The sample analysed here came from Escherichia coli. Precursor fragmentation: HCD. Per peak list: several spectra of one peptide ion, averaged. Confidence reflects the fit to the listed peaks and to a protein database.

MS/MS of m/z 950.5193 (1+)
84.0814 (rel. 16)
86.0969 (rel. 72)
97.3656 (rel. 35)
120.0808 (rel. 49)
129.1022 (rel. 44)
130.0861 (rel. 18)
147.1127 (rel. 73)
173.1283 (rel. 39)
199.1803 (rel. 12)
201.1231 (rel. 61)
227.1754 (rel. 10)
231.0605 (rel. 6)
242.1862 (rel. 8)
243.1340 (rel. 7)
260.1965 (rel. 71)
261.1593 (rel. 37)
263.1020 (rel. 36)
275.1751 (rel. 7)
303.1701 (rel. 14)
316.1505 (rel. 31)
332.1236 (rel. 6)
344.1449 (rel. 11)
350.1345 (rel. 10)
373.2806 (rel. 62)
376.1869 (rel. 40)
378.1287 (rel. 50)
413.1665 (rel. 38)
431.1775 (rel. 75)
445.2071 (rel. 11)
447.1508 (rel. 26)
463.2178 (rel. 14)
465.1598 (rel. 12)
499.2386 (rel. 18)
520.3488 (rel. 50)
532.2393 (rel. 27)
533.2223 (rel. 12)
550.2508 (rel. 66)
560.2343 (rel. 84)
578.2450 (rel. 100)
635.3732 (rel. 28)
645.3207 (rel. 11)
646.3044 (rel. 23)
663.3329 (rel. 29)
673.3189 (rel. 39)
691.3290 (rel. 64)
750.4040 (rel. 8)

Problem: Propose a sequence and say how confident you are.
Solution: SLDDFLIK (0.99)

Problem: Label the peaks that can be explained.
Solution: 578.2450 b5+, 560.2343 b5-H2O+, 431.1775 b4+, 147.1127 y1+, 86.0969 immonium L/I, 260.1965 y2+, 550.2508 a5+, 691.3290 b6+, 373.2806 y3+, 201.1231 b2+, 378.1287 internal DDF, 520.3488 y4+, 120.0808 immonium F, 129.1022 y1-H2O+, 376.1869 internal DFL, 673.3189 b6-H2O+, 173.1283 a2+, 413.1665 b4-H2O+, 261.1593 internal FL, 263.1020 internal DF, 316.1505 b3+, 663.3329 a6+, 635.3732 y5+, 84.0814 immonium K-NH3, 199.1803 internal LI-CO, 344.1449 internal LDD, 227.1754 internal LI, 242.1862 y2-H2O+, 750.4040 y6+, 231.0605 internal DD

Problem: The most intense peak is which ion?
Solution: The ion at m/z 578.2450 is b5+, corresponding to the first 5 residues (SLDDF), charge 1+.

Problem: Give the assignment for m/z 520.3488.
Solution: m/z 520.3488 = y4+; the last 4 residues (FLIK), charge 1+.

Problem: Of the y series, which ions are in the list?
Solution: y1, y2, y3, y4, y5 and y6.

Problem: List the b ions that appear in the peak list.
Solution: b2, b3, b4, b5 and b6.